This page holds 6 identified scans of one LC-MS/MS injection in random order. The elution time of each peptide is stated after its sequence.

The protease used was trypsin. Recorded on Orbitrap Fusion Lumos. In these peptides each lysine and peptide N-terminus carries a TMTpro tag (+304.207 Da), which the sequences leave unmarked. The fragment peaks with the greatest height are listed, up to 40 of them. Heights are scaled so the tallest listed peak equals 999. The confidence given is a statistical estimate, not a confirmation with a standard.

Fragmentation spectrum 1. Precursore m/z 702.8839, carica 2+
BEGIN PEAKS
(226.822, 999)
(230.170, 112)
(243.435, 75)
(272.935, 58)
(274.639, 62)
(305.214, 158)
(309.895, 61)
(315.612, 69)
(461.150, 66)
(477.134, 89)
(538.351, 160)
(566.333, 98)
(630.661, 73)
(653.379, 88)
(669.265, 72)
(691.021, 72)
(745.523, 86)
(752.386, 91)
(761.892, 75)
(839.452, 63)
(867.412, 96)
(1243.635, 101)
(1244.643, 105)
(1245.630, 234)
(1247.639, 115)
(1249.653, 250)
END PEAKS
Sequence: FNADDSK
Est. probability: 85%
Lower-ranked matches: none close
Fragment annotation: intact tag = 305.21, y2 = 538.35, b2 = 566.33, y3 = 653.38, b4 = 752.39, y5 = 839.45, b5 = 867.41
Elution time: 47.3 minutes

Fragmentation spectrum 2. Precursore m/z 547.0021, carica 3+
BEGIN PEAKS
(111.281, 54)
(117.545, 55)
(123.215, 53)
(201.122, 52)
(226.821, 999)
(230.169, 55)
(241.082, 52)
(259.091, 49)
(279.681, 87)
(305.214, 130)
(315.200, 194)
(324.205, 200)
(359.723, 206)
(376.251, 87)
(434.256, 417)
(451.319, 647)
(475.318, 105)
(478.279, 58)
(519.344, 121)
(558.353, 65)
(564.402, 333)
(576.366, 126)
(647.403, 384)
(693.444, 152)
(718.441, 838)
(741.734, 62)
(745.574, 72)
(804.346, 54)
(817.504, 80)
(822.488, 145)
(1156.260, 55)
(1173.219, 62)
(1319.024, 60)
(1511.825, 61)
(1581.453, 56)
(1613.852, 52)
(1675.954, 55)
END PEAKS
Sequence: AVTAAVEELK
Est. probability: 99%
Lower-ranked matches: none close
Fragment annotation: int. VT = 201.12, int. EE-H2O = 241.08, int. EE = 259.09, intact tag = 305.21, b1 = 376.25, y1 = 451.32, b2 = 475.32, b3-H2O = 558.35, y2 = 564.40, b3 = 576.37, b4 = 647.40, y3 = 693.44, b5 = 718.44, b6 = 817.50, y4 = 822.49
Elution time: 76.3 minutes

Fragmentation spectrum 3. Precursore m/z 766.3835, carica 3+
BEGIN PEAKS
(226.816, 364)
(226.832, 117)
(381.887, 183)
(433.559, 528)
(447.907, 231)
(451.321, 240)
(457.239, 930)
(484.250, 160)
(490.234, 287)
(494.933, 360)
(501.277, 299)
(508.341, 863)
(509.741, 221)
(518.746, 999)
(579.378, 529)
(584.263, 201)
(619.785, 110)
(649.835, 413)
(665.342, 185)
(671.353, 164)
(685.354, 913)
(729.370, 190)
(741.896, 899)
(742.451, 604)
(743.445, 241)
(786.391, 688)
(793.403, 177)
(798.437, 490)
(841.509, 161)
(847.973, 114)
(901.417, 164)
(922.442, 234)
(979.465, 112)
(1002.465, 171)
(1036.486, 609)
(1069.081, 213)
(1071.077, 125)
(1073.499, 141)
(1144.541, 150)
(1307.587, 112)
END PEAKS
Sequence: GTSDQEGGMASMVYAGK
Est. probability: 99%
Lower-ranked matches: none close
Fragment annotation: y1 = 451.32, y2 = 508.34, y3 = 579.38, b4 = 665.34, b5 = 793.40, y5 = 841.51, b6 = 922.44, b7 = 979.47, b8 = 1036.49, b11-H2O = 1307.59
Elution time: 63.2 minutes

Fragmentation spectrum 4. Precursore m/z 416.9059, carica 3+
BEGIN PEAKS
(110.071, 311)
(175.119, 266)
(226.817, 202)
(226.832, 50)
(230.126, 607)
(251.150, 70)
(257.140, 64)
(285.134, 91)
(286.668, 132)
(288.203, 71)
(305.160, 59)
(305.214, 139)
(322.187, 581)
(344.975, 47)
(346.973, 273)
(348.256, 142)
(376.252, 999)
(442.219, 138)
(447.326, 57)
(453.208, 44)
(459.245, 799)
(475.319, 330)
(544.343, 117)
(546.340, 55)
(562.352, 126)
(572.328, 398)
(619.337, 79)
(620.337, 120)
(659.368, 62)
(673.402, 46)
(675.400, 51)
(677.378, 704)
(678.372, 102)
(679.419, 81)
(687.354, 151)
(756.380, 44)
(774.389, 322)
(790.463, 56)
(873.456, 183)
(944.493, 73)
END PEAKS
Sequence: AVSDIHFR
Est. probability: 99%
Lower-ranked matches: none close
Fragment annotation: H immonium = 110.07, y1 = 175.12, y3²⁺ = 230.13, int. IH = 251.15, int. HF-CO = 257.14, int. HF = 285.13, y4²⁺ = 286.67, y2-NH3 = 305.16, intact tag = 305.21, y2 = 322.19, a1 = 348.26, b1 = 376.25, y3-NH3 = 442.22, a2 = 447.33, int. SDIH = 453.21, y3 = 459.25, b2 = 475.32, b3-H2O = 544.34, b3 = 562.35, y4 = 572.33, b4-H2O = 659.37, b4 = 677.38, y5 = 687.35, y6-H2O = 756.38, y6 = 774.39, b5 = 790.46, y7 = 873.46
Elution time: 50.4 minutes

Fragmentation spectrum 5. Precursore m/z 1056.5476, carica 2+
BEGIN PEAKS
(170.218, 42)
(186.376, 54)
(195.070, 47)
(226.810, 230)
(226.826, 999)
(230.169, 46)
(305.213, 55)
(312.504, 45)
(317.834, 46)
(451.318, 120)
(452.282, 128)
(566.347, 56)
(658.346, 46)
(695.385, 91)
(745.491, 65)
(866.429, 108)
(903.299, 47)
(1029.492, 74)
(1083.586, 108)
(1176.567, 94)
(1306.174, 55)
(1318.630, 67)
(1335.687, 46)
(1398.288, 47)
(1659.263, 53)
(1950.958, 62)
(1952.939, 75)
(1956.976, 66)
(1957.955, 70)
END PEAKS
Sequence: FNQGDYFAAVEDK
Est. probability: 99%
Lower-ranked matches: none close
Fragment annotation: intact tag = 305.21, y1 = 451.32, b1 = 452.28, y2 = 566.35, y3 = 695.39, b5 = 866.43, b6 = 1029.49, y7 = 1083.59, b7 = 1176.57, b9 = 1318.63
Elution time: 75.7 minutes

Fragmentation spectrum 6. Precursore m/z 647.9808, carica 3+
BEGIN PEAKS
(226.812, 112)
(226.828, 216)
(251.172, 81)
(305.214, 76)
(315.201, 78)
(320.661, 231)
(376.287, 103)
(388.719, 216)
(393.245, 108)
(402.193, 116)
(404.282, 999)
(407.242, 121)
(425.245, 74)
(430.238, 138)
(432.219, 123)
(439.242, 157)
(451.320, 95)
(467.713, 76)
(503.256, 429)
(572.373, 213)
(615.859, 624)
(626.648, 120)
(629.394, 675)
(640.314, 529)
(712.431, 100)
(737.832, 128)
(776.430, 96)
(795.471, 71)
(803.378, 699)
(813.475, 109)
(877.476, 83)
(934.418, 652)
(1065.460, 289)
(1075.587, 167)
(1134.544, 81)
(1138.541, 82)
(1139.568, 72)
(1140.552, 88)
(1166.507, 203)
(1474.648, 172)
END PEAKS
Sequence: VPAGM(+15.99)TMMYHAQER
Est. probability: 99%
Lower-ranked matches: none close
Fragment annotation: intact tag = 305.21, y5²⁺ = 320.66, a1 = 376.29, y6²⁺ = 402.19, b1 = 404.28, y3 = 432.22, y7²⁺ = 467.71, y4 = 503.26, b3 = 572.37, precursor-CH4SO³⁺ = 626.65, b4 = 629.39, y5 = 640.31, b5-CH4SO = 712.43, b5 = 776.43, y6 = 803.38, b6-CH4SO = 813.48, b6 = 877.48, y7 = 934.42, y8 = 1065.46, y9 = 1166.51, y13-CH4SO = 1474.65
Elution time: 48.7 minutes